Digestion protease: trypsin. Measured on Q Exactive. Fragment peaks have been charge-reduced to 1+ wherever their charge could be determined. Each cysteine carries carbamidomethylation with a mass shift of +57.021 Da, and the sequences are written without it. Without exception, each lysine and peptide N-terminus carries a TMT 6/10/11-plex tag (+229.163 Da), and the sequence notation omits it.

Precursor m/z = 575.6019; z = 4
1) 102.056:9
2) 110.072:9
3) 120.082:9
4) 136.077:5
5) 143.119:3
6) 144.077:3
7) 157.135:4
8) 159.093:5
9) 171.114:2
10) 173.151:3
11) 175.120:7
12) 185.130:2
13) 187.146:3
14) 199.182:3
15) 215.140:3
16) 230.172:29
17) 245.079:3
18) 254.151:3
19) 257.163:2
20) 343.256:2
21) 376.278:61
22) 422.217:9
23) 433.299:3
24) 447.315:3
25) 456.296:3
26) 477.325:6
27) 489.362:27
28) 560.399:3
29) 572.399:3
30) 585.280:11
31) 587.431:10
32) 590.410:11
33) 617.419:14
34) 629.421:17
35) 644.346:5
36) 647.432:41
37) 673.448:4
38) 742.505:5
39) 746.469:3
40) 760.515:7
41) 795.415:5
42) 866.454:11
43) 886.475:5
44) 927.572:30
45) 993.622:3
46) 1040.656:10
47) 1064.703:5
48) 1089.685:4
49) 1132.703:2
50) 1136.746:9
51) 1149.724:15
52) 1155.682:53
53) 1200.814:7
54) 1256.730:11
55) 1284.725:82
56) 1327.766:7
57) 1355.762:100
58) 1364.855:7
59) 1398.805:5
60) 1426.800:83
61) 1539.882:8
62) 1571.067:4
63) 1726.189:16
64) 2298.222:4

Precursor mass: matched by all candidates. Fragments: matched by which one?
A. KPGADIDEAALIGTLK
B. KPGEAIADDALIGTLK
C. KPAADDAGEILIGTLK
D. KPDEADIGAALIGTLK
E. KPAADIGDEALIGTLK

A, that is, KPGADIDEAALIGTLK. Per candidate, the matched b and y ions number 13 for A, 9 for B, 8 for C, 10 for D and 9 for E.

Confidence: 0.99
Explained peaks:
1355.762 → b9
1426.800 → b10
1284.725 → b8
376.278 → y1
1155.682 → b7
647.432 → y4
927.572 → b5
230.172 → whole tag
489.362 → y2
629.421 → y4-H2O
590.410 → y3
1256.730 → a8
587.431 → b1
1040.656 → b6
102.056 → imm E
1539.882 → b11
1327.766 → a9
760.515 → y5
1398.805 → a10
742.505 → y5-H2O
157.135 → internal AL-CO
215.140 → internal TL
143.119 → internal IG-CO
245.079 → internal DE
572.399 → y3-H2O
187.146 → internal TL-CO
171.114 → internal IG
185.130 → internal AL